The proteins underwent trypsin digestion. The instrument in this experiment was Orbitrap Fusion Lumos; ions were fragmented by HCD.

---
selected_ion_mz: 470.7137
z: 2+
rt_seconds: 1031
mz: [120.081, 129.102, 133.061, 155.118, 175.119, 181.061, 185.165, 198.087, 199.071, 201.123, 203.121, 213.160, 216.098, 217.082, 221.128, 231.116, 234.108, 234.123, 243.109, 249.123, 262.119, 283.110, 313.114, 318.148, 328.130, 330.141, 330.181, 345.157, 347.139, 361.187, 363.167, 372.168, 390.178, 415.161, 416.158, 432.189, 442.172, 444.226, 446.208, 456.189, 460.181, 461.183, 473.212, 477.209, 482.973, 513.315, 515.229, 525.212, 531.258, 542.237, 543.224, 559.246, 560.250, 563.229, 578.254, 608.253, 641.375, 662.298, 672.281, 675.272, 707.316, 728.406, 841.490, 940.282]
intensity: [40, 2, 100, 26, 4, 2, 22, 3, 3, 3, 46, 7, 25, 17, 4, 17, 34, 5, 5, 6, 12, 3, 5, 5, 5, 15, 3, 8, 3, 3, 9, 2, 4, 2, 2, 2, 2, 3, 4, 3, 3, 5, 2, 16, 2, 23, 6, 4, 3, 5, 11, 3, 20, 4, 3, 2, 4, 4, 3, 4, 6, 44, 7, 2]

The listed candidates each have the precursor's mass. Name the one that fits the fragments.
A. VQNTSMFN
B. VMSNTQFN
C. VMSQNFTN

C.

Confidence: 0.99
Peak identities: 133.061 -> y1, 203.121 -> a2, 120.081 -> F immonium, 234.108 -> y2, 216.098 -> y2-H2O, 560.250 -> b5, 217.082 -> y2-NH3, 231.116 -> b2, 477.209 -> y4-H2O, 330.141 -> int SQN, 262.119 -> int NF, 543.224 -> b5-NH3, 363.167 -> y3-H2O, 707.316 -> b6, 249.123 -> int FT, 542.237 -> b5-H2O, 234.123 -> int NF-CO, 461.183 -> int MSQN, 243.109 -> int QN, 318.148 -> b3, 221.128 -> int FT-CO, 446.208 -> b4, 390.178 -> int QNF, 347.139 -> int MSQ